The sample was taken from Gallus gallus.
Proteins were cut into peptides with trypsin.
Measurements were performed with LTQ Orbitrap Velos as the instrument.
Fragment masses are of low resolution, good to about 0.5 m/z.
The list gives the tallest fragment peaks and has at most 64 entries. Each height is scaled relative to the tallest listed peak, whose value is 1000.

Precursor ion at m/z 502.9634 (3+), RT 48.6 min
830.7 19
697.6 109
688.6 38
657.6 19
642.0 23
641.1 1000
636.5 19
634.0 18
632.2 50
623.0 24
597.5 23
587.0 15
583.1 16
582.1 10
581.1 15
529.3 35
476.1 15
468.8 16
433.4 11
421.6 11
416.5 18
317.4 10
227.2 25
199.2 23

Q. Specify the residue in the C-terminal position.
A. Arginine (R).

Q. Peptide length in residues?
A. 13 residues long.

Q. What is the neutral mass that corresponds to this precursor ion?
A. Applying (m/z − 1.00728) × 3 yields 1505.868 Da.

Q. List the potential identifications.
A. ILSSQHALQLLQR
Estimated probability: 99%

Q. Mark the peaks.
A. 641.1 [y11++], 697.6 [y12++], 688.6 [y12-H2O++], 227.2 [b2+], 199.2 [a2+], 597.5 [y10++]

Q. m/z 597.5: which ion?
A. The signal at m/z 597.5 is annotated y10++: the last 10 residues (SQHALQLLQR), charge 2+.